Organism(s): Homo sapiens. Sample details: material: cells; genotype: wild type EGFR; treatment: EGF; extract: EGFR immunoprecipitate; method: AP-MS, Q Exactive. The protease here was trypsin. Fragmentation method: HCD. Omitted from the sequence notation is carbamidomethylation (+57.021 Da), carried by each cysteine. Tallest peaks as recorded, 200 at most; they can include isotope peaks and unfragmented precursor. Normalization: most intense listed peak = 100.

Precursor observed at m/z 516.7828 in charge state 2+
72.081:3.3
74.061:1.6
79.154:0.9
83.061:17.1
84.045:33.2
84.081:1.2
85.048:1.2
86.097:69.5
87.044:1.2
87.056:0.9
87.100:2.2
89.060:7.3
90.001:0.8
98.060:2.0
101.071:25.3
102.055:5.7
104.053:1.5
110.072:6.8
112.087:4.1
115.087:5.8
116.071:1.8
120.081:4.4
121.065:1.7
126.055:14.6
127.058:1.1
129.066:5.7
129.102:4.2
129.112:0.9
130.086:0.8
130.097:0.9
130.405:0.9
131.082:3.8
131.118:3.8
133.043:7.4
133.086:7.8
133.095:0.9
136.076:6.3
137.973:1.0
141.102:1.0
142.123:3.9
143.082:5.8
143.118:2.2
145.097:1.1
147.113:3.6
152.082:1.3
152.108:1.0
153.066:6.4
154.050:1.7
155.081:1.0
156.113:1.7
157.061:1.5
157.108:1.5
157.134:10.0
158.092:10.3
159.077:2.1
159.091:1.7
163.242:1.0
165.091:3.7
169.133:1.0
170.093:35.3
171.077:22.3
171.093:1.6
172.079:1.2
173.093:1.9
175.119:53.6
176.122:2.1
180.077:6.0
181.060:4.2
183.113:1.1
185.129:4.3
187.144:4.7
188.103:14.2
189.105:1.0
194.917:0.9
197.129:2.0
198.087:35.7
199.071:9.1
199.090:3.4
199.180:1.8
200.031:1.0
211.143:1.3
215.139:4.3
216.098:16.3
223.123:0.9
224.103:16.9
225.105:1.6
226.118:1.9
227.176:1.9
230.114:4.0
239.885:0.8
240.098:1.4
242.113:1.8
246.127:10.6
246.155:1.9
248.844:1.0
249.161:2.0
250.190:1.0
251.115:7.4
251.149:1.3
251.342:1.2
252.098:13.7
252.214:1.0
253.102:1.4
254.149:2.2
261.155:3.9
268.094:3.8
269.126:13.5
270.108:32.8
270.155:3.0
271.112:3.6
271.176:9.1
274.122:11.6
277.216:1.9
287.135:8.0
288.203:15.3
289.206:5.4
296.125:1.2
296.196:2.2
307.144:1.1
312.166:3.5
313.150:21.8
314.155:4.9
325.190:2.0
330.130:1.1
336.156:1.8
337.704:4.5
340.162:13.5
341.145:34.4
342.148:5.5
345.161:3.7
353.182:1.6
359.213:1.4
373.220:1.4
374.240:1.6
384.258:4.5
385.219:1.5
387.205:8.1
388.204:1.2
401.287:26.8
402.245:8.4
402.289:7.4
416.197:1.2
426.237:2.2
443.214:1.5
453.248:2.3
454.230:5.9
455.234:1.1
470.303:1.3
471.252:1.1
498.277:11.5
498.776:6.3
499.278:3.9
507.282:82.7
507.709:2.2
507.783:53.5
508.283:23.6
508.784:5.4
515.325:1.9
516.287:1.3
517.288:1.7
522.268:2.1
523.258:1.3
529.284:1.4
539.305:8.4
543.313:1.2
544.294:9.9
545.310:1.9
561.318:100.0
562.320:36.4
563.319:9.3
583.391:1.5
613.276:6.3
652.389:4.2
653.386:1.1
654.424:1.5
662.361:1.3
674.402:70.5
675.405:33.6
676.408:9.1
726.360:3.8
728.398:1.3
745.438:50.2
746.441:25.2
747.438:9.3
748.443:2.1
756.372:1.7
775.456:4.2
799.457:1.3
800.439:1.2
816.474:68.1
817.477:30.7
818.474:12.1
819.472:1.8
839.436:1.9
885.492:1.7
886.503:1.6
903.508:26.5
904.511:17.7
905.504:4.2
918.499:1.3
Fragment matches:
m/z 175.119: y1 +R
m/z 288.203: y2 +L
m/z 401.287: y3 +L
m/z 561.318: y4 +C
m/z 674.402: y5 +L
m/z 337.704: y5^2
m/z 745.438: y6 +A
m/z 373.220: y6^2
m/z 816.474: y7 +A
m/z 903.508: y8 +S
m/z 216.098: b2 +QS
m/z 287.135: b3 +A
m/z 471.252: b5 +AL
m/z 157.108: y1-18
m/z 158.092: y1-17
m/z 271.176: y2-17
m/z 384.258: y3-17
m/z 544.294: y4-17
m/z 885.492: y8-18
m/z 198.087: b2-18
m/z 199.071: b2-17
m/z 269.126: b3-18
m/z 270.108: b3-17
m/z 340.162: b4-18
m/z 341.145: b4-17
m/z 453.248: b5-18
m/z 454.230: b5-17
m/z 613.276: b6-18
m/z 726.360: b7-18
m/z 101.071: a1
m/z 188.103: a2
m/z 507.282: precursor-18^2
m/z 516.287: precursor^2
m/z 115.087: int AA-28
m/z 131.082: int SA-28
m/z 143.082: int AA
m/z 157.134: int AL-28
m/z 159.077: int SA
m/z 185.129: int AL
m/z 199.180: int LL-28
m/z 227.176: int LL
m/z 230.114: int SAA
m/z 246.127: int LC-28
m/z 274.122: int LC
m/z 345.161: int ALC
m/z 387.205: int LCL
m/z 416.197: int AALC
m/z 84.045: imm Q-17
m/z 86.097: imm L/I
m/z 112.087: imm R-17
m/z 129.112: imm R
m/z 133.043: imm C(cam)
m/z 85.048: imm Q-17+i
m/z 87.100: imm L/I+i
m/z 176.122: y1+i
m/z 189.105: a2+i
m/z 199.090: b2-18+i
m/z 271.112: b3-17+i
m/z 289.206: y2+i
m/z 342.148: b4-17+i
m/z 402.289: y3+i
m/z 455.234: b5-17+i
m/z 507.783: precursor-18^2+i
m/z 508.283: precursor-18^2+2i
m/z 508.784: precursor-18^2+3i
m/z 562.320: y4+i
m/z 563.319: y4+2i
m/z 675.405: y5+i
m/z 676.408: y5+2i
m/z 746.441: y6+i
m/z 747.438: y6+2i
m/z 748.443: y6+3i
m/z 817.477: y7+i
m/z 818.474: y7+2i
m/z 819.472: y7+3i
m/z 904.511: y8+i
Peptide: QSAALCLLR picked at isotope +1
Assignment confidence: highly likely, 90%
Other contenders: n/a
Modifications: only the fixed ones; Calculated monoisotopic mass: 1030.5593 Da; Share of listed intensity explained: 74%; Observed mass: 1031.551 Da (M+1 peak)